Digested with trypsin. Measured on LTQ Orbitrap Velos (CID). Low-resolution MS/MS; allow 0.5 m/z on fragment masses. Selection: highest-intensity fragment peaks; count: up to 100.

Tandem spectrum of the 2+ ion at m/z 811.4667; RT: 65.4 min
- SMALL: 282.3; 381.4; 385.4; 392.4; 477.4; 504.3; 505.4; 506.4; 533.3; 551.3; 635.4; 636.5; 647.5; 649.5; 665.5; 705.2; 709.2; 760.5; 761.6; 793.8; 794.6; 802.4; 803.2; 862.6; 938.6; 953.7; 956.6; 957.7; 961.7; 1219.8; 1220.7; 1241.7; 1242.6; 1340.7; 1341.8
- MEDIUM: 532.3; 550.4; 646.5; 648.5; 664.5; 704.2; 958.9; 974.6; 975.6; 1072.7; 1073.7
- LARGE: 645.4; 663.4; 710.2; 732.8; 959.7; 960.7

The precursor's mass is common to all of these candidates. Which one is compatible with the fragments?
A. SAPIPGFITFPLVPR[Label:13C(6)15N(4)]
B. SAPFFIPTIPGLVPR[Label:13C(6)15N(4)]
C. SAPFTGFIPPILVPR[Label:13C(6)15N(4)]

The answer is B. For the b and y ions, the match counts are 6 for A, 15 for B and 8 for C.

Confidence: 99%
Peak labels: y(9) at 959.7, y(13)²⁺ at 732.8, y(9)+i at 960.7, b(6)-H2O at 645.4, b(6) at 663.4, y(6) at 648.5, b(5)-H2O at 532.3, y(10) at 1072.7, b(9) at 974.6, b(6)-H2O+i at 646.5, b(6)+i at 664.5, y(10)+i at 1073.7, b(9)+i at 975.6, b(5) at 550.4, y(6)+i at 649.5, b(4)-H2O at 385.4, b(5)-H2O+i at 533.3, y(11) at 1219.8, b(13) at 1340.7, b(9)-H2O at 956.6, b(12) at 1241.7, a(6) at 635.4, b(13)+i at 1341.8, y(11)+i at 1220.7, y(2) at 282.3, b(12)+i at 1242.6